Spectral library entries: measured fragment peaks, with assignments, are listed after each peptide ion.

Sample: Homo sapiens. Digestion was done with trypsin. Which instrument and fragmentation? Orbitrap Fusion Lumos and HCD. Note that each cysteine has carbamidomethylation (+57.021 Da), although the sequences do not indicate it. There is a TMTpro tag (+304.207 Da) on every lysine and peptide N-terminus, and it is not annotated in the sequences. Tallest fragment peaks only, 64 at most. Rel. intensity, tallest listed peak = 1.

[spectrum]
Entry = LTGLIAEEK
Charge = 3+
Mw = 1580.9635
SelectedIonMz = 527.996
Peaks
120.081 0.02
155.081 0.02
157.133 0.02 [int. IA-CO]
173.092 0.09 [int. AE-CO]
178.406 0.48
178.412 0.21
185.128 0.02 [int. IA]
199.790 0.01
201.086 0.11 [int. AE]
213.087 0.02
226.163 0.03 [y1^2]
230.170 0.04
231.097 0.01
233.180 0.02
241.081 0.03
279.683 0.02
281.680 0.06 [y2-H2O^2]
284.142 0.01
289.161 0.04
305.214 0.04 [tag ion]
345.229 0.03
375.213 0.01
388.288 0.03
390.304 0.02 [a1]
401.772 0.02
418.299 0.08 [b1]
450.318 0.01
451.320 0.39 [y1]
519.346 0.03 [b2]
532.342 0.01
558.359 0.02 [b3-H2O]
562.353 0.08 [y2-H2O]
564.404 0.04
567.277 0.05
576.368 0.47 [b3]
579.360 0.01
580.363 0.32 [y2]
647.896 0.02
660.455 0.01
661.458 0.17 [a4]
672.452 0.01
688.450 0.06
689.453 1.00 [b4]
691.395 0.06 [y3-H2O]
693.447 0.02
709.406 0.21 [y3]
712.911 0.01
713.414 0.02
714.915 0.02
727.398 0.01
744.421 0.02
774.544 0.02 [a5]
777.415 0.01
780.443 0.20 [y4]
802.537 0.18 [b5]
806.530 0.01
873.572 0.06 [b6]
929.625 0.01
1001.596 0.01
1002.617 0.01 [b7]
1138.662 0.01
1260.677 0.01
1439.354 0.01
ID confidence: confident, 99%

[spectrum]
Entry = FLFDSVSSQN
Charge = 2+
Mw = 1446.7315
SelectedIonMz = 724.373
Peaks
110.071 0.04
120.081 0.25 [imm F]
136.076 0.05
147.076 0.08 [int. SS-CO]
157.061 0.07 [int. SS-H2O]
159.113 0.05 [int. SV-CO]
175.071 0.11 [int. SS]
178.408 0.64
181.061 0.08
185.056 0.04
187.108 0.05 [int. SV]
199.071 0.04
216.098 0.30 [int. SQ]
226.082 0.09
227.066 0.18
230.170 0.07
243.109 0.32 [y2-H2O]
244.093 0.34 [y2-NH3]
256.129 0.09
261.119 0.16 [y2]
263.103 0.10 [int. FD]
267.109 0.04
284.088 0.06
285.119 0.06 [int. SSQ-H2O]
303.130 0.07 [int. SSQ]
305.215 0.08 [tag ion]
313.114 0.05
331.125 0.12 [y3-NH3]
348.151 0.06 [y3]
356.721 0.07
382.135 0.04
400.147 0.05
414.235 0.04
418.156 0.06 [y4-NH3]
418.299 0.08
424.288 0.07 [a1]
435.183 0.04 [y4]
448.746 0.07
451.320 0.17
452.283 0.42 [b1]
457.751 0.04
484.282 0.04
537.372 0.04 [a2]
550.801 0.04
564.405 0.05
565.367 0.72 [b2]
614.384 0.04
671.358 0.06
684.441 0.05 [a3]
712.436 0.39 [b3]
732.422 0.10
827.462 0.89 [b4]
879.488 0.08
886.499 0.09 [a5]
896.483 0.72 [b5-H2O]
914.494 1.00 [b5]
967.555 0.05
985.567 0.19 [a6]
995.551 0.19 [b6-H2O]
1013.562 0.29 [b6]
1082.584 0.11 [b7-H2O]
1100.594 0.16 [b7]
1151.604 0.04
1169.615 0.07 [b8-H2O]
ID confidence: confident, 99%

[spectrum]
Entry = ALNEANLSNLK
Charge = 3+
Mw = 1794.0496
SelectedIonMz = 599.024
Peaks
110.071 0.08
120.081 0.13
149.493 0.11
149.502 0.12
149.507 0.09
149.512 0.16
149.517 0.20
149.522 0.24
149.527 0.39
149.532 0.27
149.537 0.63
149.543 1.00
149.548 0.64
149.553 0.29
149.558 0.41
149.564 0.26
149.569 0.21
149.574 0.16
149.578 0.09
149.583 0.14
149.588 0.08
149.593 0.12
175.119 0.11
178.406 0.41
200.139 0.11
230.170 0.16
233.180 0.09
244.093 0.09
255.145 0.12
272.172 0.12
305.214 0.15 [tag ion]
323.225 0.22
358.201 0.12
366.715 0.37
376.252 0.28 [b1]
388.288 0.11
402.233 0.11
420.242 0.11
428.262 0.09
451.321 0.86 [y1]
489.336 0.31 [b2]
491.297 0.13
515.797 0.15
535.361 0.34
548.301 0.35
564.405 0.30 [y2]
580.665 0.10
603.379 0.50 [b3]
661.421 0.09 [y3-NH3]
678.448 0.28 [y3]
706.915 0.09
707.417 0.13
716.391 0.09
732.422 0.50 [b4]
744.763 0.19
745.095 0.39
746.766 0.42
748.453 0.12 [y4-NH3]
765.479 0.36 [y4]
803.458 0.34 [b5]
917.501 0.47 [b6]
1036.070 0.12
1036.569 0.22
1041.081 0.16
ID confidence: confident, 99%

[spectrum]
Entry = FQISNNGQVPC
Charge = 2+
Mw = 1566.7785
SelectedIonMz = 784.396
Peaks
110.071 0.02
175.119 0.03
178.405 0.27
178.411 0.31
179.048 0.25 [y1]
230.170 0.03
233.180 0.02
254.150 0.02
262.151 0.02
276.101 1.00 [y2]
286.115 0.02 [int. NNG]
290.674 0.01
305.214 0.05 [tag ion]
323.225 0.02
356.120 0.03
373.147 0.01 [int. SNNG]
375.169 0.04 [y3]
424.288 0.02 [a1]
451.321 0.05
452.283 0.08 [b1]
467.152 0.02
477.302 0.02
484.178 0.01
496.261 0.01
504.775 0.04
524.281 0.02
524.773 0.04
533.286 0.12
545.322 0.02
552.346 0.02 [a2]
559.320 0.02
580.342 0.24 [b2]
586.294 0.02
665.431 0.05 [a3]
673.326 0.02
676.399 0.01 [b3-NH3]
693.425 0.22 [b3]
751.940 0.02
752.442 0.03
762.444 0.02 [b4-H2O]
780.458 0.10 [b4]
873.445 0.02
876.493 0.01 [b5-H2O]
894.499 0.08 [b5]
911.526 0.02
1008.542 0.06 [b6]
1036.504 0.02
1048.532 0.01 [b7-NH3]
1065.562 0.09 [b7]
1082.589 0.08
1098.057 0.01
1133.557 0.04
1148.599 0.03
1165.626 0.08 [a8]
1175.607 0.02 [b8-H2O]
1176.594 0.08 [b8-NH3]
1193.621 0.24 [b8]
1247.669 0.02
1248.697 0.02
1264.697 0.03 [a9]
1275.660 0.02 [b9-NH3]
1292.690 0.06 [b9]
1407.691 0.01
1410.713 0.01
ID confidence: confident, 99%

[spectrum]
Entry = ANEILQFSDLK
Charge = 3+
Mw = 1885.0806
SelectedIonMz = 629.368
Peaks
110.071 0.05
120.081 0.29 [imm F]
136.075 0.03
159.091 0.03
175.119 0.08
178.404 0.17
178.410 0.63
201.123 0.03
207.113 0.03
230.170 0.08
231.112 0.05
242.150 0.12 [int. LQ]
248.139 0.03 [int. QF-CO]
276.134 0.03 [int. QF]
305.214 0.10 [tag ion]
310.172 0.08
323.225 0.07
332.124 0.03 [int. FSD-H2O]
350.134 0.06 [int. FSD]
366.714 0.11
376.251 0.06 [b1]
388.288 0.05
404.283 0.04
418.299 0.04
423.256 0.07 [y8^3]
451.320 0.66 [y1]
490.295 0.11 [b2]
564.404 0.29 [y2]
568.296 0.03
591.343 0.06 [a3]
601.363 0.07
607.329 0.12
607.663 0.22
607.997 0.37
614.033 0.04
618.336 0.06
619.337 1.00 [b3]
619.375 0.03
651.727 0.03
679.431 0.23 [y3]
684.750 0.07
704.427 0.08 [a4]
731.419 0.05
732.370 0.03
732.421 0.82 [b4]
748.452 0.04 [y4-H2O]
765.458 0.03
766.463 0.35 [y4]
829.921 0.03
830.423 0.07
830.923 0.10
831.424 0.13
845.505 0.38 [b5]
862.534 0.03
862.920 0.04
865.428 0.03
895.515 0.03 [y5-H2O]
913.531 0.26 [y5]
928.477 0.03
929.691 0.03
973.563 0.18 [b6]
1024.563 0.04 [y6-NH3]
1822.214 0.05
1886.602 0.03
ID confidence: confident, 99%